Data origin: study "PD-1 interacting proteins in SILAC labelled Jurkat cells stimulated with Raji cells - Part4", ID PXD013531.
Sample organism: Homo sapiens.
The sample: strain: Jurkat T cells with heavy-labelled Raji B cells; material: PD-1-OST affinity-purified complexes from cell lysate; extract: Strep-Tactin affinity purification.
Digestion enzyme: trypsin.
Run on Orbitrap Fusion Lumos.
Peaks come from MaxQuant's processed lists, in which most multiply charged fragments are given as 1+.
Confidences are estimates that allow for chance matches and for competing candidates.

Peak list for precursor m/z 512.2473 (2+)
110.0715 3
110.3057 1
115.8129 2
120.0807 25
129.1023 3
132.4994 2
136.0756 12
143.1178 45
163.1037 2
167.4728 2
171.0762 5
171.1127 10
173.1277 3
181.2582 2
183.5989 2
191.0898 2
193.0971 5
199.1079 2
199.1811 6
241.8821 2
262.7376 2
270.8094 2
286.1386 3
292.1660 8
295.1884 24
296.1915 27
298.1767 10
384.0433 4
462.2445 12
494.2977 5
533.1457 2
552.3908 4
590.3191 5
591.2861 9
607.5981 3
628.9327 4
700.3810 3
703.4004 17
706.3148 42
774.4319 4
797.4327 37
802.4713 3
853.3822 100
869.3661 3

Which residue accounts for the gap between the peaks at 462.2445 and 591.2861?
The spacing comes out at 129.0416. That corresponds to glutamate (E), residue mass 129.0426.

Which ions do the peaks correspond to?
462.2445 [y4] | 591.2861 [y5] | 706.3148 [y6] | 853.3822 [y7] | 171.1127 [b2] | 869.3661 [b8] | 143.1178 [a2] | 120.0807 [imm F] | 136.0756 [imm Y]

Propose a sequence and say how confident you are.
GLFDEYGSK[+8.0142]
Match confidence: 0.99